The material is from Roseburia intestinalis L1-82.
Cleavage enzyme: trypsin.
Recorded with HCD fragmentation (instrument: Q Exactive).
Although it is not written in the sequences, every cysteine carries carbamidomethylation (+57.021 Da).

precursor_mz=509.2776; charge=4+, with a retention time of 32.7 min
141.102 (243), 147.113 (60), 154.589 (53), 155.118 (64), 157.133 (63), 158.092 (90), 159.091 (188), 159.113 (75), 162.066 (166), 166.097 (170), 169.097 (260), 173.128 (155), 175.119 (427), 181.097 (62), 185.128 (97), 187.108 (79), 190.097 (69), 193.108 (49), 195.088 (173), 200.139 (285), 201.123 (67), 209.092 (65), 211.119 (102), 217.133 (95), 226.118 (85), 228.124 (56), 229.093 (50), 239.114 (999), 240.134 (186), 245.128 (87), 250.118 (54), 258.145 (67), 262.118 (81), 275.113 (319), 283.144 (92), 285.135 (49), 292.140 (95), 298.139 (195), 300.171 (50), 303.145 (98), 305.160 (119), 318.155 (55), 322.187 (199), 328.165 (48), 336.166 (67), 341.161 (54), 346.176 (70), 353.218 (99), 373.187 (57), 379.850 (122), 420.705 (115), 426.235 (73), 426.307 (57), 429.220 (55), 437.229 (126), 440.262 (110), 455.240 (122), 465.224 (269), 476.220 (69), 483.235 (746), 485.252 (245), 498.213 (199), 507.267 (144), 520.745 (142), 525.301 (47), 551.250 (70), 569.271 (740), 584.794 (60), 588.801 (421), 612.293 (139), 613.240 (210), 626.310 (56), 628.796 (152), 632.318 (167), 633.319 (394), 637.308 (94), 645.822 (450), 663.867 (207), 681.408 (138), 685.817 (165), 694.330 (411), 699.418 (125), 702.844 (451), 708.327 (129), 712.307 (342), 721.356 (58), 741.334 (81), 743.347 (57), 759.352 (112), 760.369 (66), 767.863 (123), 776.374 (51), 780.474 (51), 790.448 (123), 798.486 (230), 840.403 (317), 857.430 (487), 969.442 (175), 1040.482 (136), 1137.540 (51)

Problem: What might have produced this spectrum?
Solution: KLALWSVVPAEKVDCYR 0.99

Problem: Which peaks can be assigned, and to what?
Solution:
* 158.092 = y1-17
* 159.091 = W immonium
* 175.119 = y1
* 298.139 = int. PAE
* 373.187 = int. WSV
* 379.850 = y9(3+)
* 420.705 = y6(2+)
* 426.235 = int. PAEK
* 426.307 = b4
* 476.220 = y7-18(2+)
* 498.213 = y3
* 520.745 = y8(2+)
* 525.301 = int. PAEKV
* 569.271 = y9(2+)
* 613.240 = y4
* 681.408 = b6-18
* 699.418 = b6
* 702.844 = y12-18(2+)
* 712.307 = y5
* 780.474 = b7-18
* 798.486 = b7
* 840.403 = y6
* 969.442 = y7
* 1040.482 = y8
* 1137.540 = y9
Probable second peptide in the scan: HTPFFNNYRPQFYFR (4+), giving b2 239.114, y2 322.187, b3 336.166, b4 483.235, y3 485.252, y4 632.318, y6 857.430